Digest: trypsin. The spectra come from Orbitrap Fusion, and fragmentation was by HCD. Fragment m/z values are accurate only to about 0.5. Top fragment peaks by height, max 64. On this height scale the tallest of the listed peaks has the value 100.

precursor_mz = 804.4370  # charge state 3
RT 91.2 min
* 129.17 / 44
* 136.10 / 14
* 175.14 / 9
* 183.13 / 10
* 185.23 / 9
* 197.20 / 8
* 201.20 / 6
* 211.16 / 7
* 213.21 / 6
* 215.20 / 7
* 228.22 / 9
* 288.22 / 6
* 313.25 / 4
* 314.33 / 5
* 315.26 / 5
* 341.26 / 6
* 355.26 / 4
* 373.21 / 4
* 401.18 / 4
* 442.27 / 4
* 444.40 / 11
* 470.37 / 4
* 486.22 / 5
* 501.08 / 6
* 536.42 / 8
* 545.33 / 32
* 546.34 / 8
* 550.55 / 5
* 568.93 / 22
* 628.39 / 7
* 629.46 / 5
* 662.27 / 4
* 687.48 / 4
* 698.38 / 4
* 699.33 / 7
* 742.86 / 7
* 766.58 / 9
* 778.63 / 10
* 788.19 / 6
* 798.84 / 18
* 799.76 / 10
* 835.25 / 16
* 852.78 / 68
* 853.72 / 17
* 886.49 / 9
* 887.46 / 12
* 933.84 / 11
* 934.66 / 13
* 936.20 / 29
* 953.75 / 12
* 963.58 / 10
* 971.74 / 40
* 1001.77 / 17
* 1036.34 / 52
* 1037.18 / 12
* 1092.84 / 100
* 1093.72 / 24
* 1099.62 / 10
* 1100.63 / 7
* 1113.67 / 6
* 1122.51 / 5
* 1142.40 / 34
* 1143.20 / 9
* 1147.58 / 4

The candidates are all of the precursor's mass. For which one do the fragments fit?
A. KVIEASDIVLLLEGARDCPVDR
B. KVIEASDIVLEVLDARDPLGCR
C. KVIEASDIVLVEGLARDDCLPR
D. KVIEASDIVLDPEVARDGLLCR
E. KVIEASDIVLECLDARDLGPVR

B, KVIEASDIVLEVLDARDPLGCR.

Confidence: confident, 99%
Matched peaks: 175.14 (y1), 211.16 (b2-NH3), 228.22 (b2), 313.25 (a3), 341.26 (b3), 442.27 (a4), 444.40 (y8++), 470.37 (b4), 545.33 (y5), 546.34 (y5 13C), 628.39 (b6), 778.63 (y14++), 835.25 (y15++), 887.46 (y8), 933.84 (b17++), 936.20 (y17++), 971.74 (y18++), 1036.34 (y19++), 1092.84 (y20++), 1142.40 (y21++)